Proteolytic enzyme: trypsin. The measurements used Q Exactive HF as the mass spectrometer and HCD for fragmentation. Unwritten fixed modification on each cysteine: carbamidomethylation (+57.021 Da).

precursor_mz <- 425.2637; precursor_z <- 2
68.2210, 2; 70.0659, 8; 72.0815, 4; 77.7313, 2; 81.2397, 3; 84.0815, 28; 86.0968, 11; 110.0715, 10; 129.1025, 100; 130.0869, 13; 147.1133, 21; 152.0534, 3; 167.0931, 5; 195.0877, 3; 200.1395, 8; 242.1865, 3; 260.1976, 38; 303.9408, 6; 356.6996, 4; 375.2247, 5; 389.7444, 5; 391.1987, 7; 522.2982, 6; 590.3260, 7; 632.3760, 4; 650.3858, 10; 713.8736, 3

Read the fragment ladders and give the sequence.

Precursor record: m/z 425.2637 | charge 2+ | neutral mass 848.513 Da.

y ladder, read from the C-terminal end, beginning with water plus a proton (19.018):
y1 147.1133: +128.0955 = K
y2 260.1976: +113.0843 = L/I
y3 375.2247: +115.0271 = D
y4 522.2982: +147.0735 = F
y5 650.3858: +128.0876 = K
Taking the last y ion from MH+ leaves 199.13 = a mass that would fit A + K

b-ion series, N-terminus onward, starting at 1.007 (a proton):
b2 200.1395: +199.1322 = a mass that would fit A + K
b? 590.3260: +390.1865 = residues left unassigned
From the final b ion to the full peptide (MH+, water subtracted): 241.18 = a mass that would fit K + L/I

Together the steps give [gap 199.1322]KFDLK, with each open stretch written as its mass. Read L as L or I.

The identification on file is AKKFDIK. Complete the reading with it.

The gap of 199.1322 is AK, calculated 199.132.
The peptide's calculated mass is 848.512 Da.

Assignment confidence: near certain, 99%
Fragment ions:
- 129.1025: y1-H2O
- 260.1976: y2
- 84.0815: imm(K-NH3)
- 147.1133: y1
- 130.0869: y1-NH3
- 86.0968: imm(L/I)
- 650.3858: y5
- 200.1395: b2
- 590.3260: b5
- 391.1987: internal KFD
- 522.2982: y4
- 389.7444: y6²⁺
- 375.2247: y3
- 632.3760: y5-H2O
- 242.1865: y2-H2O